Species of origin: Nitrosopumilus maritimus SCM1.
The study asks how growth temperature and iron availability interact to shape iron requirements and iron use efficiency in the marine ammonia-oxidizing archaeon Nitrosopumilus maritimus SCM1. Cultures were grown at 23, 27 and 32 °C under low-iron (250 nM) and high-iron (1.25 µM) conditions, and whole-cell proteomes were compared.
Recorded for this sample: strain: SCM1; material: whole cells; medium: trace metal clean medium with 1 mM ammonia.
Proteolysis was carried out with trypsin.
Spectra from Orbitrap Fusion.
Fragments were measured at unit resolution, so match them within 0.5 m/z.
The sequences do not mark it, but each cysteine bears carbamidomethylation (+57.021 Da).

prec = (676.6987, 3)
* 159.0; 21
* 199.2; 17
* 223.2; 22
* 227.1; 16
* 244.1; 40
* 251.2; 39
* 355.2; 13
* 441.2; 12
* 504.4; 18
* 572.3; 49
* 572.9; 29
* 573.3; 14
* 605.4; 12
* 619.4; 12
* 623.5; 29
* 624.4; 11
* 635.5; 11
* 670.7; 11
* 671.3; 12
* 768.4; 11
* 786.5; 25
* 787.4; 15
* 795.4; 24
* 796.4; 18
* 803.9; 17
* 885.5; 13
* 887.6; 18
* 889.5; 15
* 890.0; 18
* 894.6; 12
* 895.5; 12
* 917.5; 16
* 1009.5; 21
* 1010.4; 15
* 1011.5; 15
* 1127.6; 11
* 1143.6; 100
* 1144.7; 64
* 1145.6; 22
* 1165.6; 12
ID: HLTATVYVPEGLKDDTLR [90%]
Modifications: none
Calculated monoisotopic mass: 2027.0688 Da
Precursor mass error: +2.7 ppm
Explained intensity: 52%
Organism: Nitrosopumilus maritimus
Residues the ladder does not order: H1-L2, T3-V6, P9-E10, G11-K13, D15-R18
Assignments: 504.4 is y4, 619.4 is y5, 917.5 is y8, 1143.6 is y10, 572.3 is y10^2+, 889.5 is y16^2+, 251.2 is b2, 623.5 is b6, 786.5 is b7, 885.5 is b8, 605.4 is b6-18, 768.4 is b7-18, 223.2 is a2, 624.4 is b6 iso1, 787.4 is b7 iso1, 1144.7 is y10 iso1